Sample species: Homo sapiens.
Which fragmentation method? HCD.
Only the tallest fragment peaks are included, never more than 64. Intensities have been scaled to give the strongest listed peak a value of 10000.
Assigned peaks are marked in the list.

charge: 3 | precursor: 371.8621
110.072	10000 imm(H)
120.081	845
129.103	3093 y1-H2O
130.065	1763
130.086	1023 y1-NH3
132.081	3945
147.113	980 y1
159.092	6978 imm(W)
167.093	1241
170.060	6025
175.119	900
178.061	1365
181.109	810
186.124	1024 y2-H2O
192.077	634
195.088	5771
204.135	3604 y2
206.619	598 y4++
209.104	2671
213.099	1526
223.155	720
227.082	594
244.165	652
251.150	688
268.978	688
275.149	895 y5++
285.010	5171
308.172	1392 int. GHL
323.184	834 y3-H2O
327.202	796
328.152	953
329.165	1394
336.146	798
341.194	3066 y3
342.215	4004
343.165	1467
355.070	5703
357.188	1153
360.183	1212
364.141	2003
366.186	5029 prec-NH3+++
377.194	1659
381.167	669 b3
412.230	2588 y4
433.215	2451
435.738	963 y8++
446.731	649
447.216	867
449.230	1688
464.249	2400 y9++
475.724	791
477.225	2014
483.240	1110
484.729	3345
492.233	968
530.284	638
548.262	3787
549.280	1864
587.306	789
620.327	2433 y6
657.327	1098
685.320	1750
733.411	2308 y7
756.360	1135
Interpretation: WGHLAHAHGK
Certainty: 99%
Monoisotopic mass: 1112.5628 Da; Precursor error: +1.5 ppm; Explained intensity: 38%; Bonds covered: 9 of 9; Organism: Homo sapiens; Precursor neutral mass: 1112.564 Da; Residues whose order the peaks leave open: none